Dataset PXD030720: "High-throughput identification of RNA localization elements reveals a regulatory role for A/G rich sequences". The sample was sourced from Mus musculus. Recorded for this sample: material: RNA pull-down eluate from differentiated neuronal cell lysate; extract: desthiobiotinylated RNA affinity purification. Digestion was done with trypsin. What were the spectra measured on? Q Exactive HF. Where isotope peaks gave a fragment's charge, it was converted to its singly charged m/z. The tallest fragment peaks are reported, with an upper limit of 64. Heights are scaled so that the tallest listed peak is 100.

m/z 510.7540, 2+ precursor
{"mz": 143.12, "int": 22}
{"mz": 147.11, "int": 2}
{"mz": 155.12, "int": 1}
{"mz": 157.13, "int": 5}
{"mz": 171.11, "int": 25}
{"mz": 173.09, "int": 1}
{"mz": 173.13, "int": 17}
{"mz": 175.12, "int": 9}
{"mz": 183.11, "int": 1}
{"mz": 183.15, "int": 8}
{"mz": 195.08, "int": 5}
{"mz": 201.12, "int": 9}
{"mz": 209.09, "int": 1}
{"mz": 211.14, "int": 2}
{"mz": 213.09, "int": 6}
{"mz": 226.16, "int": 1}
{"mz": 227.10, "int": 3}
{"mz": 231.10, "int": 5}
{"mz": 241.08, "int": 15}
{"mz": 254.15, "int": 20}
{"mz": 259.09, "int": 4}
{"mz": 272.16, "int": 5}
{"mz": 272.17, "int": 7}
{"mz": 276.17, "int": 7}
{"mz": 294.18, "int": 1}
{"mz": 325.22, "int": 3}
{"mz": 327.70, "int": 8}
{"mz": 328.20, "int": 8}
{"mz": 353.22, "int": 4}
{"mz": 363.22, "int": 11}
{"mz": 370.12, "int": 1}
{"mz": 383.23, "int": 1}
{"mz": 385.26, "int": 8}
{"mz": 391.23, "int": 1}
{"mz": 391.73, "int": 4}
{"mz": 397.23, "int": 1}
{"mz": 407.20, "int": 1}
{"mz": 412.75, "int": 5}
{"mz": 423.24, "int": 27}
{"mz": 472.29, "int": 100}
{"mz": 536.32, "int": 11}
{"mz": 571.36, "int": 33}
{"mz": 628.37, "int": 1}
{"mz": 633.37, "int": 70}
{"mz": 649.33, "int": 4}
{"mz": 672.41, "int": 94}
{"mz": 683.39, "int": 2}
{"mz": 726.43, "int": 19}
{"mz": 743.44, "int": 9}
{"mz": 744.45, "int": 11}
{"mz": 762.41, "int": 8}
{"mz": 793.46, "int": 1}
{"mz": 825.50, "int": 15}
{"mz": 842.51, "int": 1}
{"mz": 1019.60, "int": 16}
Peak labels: 175.12 -> y1 +R, 276.17 -> y2 +T, 423.24 -> y3 +F, 536.32 -> y4 +I, 633.37 -> y5 +P, 762.41 -> y6 +E, 259.09 -> b2 +EE, 241.08 -> b2-18, 370.12 -> b3-18, 231.10 -> a2
Best hit: EEEPIFTR 0.99
Monoisotopic mass: 1019.4924 Da; Error: +1.0 ppm; Explained intensity: 23%; Backbone bonds with an ion: 6 of 7; From protein: Protein PRRC2C (Prrc2c, Q3TLH4); Species: Mus musculus; Observed mass: 1019.493 Da